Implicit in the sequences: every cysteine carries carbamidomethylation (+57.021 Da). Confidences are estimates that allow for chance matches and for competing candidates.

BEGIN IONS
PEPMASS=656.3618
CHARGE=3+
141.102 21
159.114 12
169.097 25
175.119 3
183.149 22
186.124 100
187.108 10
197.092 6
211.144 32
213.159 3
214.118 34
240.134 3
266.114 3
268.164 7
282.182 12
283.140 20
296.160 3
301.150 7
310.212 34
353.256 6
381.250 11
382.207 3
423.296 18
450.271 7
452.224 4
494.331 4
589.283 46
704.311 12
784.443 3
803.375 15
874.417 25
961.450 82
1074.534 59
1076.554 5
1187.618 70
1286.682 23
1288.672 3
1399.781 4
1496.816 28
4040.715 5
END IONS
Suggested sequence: NVSVAPLVLLSAVDHYNR
Match confidence: near certain
Other candidates: none
Molecular formula: C88H143N25O26
Protein: MPN domain-containing protein (BJF96_g1244, A0A366PLS8)
Taxon: Verticillium dahliae
Stretches of unproven order: N1-V2, V4-A5, Y16-N17
Explained peaks:
175.119: y1
452.224: y3
589.283: y4
704.311: y5
803.375: y6
874.417: y7
961.450: y8
1074.534: y9
1187.618: y10
1286.682: y11
1399.781: y12
1496.816: y13
214.118: b2
301.150: b3
197.092: b2-NH3
283.140: b3-H2O
382.207: b4-H2O
186.124: a2
141.102: internal AP-CO
159.114: internal VS-CO
169.097: internal AP
183.149: internal PL-CO
187.108: internal VS
211.144: internal PL
213.159: internal LV
268.164: internal VAP
282.182: internal APL
310.212: internal PLV
381.250: internal VAPL
423.296: internal PLVL

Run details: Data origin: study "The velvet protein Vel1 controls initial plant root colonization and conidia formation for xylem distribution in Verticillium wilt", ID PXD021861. Sample species: Verticillium dahliae JR2. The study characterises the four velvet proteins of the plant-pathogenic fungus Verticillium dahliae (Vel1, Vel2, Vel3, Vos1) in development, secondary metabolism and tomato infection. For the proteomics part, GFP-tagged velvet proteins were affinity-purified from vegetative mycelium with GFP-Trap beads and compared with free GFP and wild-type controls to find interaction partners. Sample details: strain: JR2; material: mycelium; medium: potato dextrose medium; time: 72 h growth; extract: GFP-Trap affinity pull-down. The peptides come from proteins digested with trypsin. The mass spectrometer used for acquisition was Q Exactive HF. Note that fragments of known charge are reported as if singly charged.